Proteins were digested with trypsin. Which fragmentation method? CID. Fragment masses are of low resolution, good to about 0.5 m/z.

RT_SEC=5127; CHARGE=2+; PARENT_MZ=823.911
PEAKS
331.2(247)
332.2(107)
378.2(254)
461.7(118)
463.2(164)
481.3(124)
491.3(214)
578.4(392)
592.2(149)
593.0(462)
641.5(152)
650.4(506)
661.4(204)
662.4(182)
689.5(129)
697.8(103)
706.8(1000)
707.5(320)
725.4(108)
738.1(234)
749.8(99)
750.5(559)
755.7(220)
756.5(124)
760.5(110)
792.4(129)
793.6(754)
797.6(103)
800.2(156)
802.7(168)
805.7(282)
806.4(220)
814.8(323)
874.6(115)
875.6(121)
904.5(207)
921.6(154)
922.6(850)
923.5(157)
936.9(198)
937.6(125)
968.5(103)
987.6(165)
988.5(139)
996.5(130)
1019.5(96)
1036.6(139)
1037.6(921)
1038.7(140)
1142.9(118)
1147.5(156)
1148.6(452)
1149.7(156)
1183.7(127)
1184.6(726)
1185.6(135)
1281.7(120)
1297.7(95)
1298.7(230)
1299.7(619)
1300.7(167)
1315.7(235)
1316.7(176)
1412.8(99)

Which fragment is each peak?
706.8: y12++, 1037.6: y9, 922.6: y8, 793.6: y7, 1184.6: y10, 1299.7: y11, 750.5: y13++, 650.4: y11++, 593.0: y10++, 578.4: y5, 814.8: p-H2O++, 378.2: y3, 1298.7: a12, 491.3: y4, 904.5: y8-H2O, 1300.7: y11 iso1, 463.2: b4, 923.5: y8 iso1, 1038.7: y9 iso1, 1185.6: y10 iso1, 689.5: y6-NH3, 1281.7: y11-H2O, 725.4: b6, 1412.8: y12

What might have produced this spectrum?
FSIDFDESQSIGK(+8)R(+10)
How sure: 0.99

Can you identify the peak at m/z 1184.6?
The peak at m/z 1184.6 is the ion y10, which here means the last 10 residues (FDESQSIGKR), charge 1+.

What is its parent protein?
Glycine--tRNA ligase (glyQS, A6QHA8), residues 397 to 410.

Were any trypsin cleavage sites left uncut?
Missed sites: 0.

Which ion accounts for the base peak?
The identity of the m/z 706.8 peak is y12++: the last 12 residues (IDFDESQSIGKR), charge 2+.